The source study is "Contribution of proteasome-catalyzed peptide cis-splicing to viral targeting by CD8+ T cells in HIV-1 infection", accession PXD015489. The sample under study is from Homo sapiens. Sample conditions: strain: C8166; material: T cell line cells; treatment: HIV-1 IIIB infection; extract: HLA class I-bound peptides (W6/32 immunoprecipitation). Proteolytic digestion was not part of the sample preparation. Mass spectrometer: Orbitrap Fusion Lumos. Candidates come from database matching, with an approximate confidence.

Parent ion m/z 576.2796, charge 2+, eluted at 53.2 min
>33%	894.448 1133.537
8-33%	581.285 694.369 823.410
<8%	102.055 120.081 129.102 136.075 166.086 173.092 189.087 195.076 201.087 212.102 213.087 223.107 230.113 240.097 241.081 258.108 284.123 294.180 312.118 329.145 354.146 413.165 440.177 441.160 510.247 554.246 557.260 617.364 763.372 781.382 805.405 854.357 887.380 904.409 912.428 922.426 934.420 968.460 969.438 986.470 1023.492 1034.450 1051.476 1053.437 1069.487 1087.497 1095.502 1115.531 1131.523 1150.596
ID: QEAELARMGF (firm, 99%)
Elemental formula: C49H78N14O16S; Calculated mass: 1150.5441 Da; Precursor mass error: +0.5 ppm; Intensity explained: 53%; From protein: Phosphatidylinositol-3,5-bisphosphate 3-phosphatase MTMR4 (MTMR4, Q9NYA4); Species: Homo sapiens; Observed mass: 1150.545 Da; Residues whose order the peaks leave open: none
Fragment annotation: 166.086: y1 | 223.107: y2 | 354.146: y3 | 510.247: y4 | 581.285: y5 | 694.369: y6 | 823.410: y7 | 894.448: y8 | 1023.492: y9 | 258.108: b2 | 329.145: b3 | 986.470: b9 | 805.405: y7-H2O | 240.097: b2-H2O | 241.081: b2-NH3 | 312.118: b3-NH3 | 440.177: b4-H2O | 441.160: b4-NH3 | 554.246: b5-NH3 | 781.382: b7-NH3 | 912.428: b8-NH3 | 968.460: b9-H2O | 969.438: b9-NH3 | 230.113: a2 | 173.092: int. EA-CO | 201.087: int. EA | 102.055: E immonium | 120.081: F immonium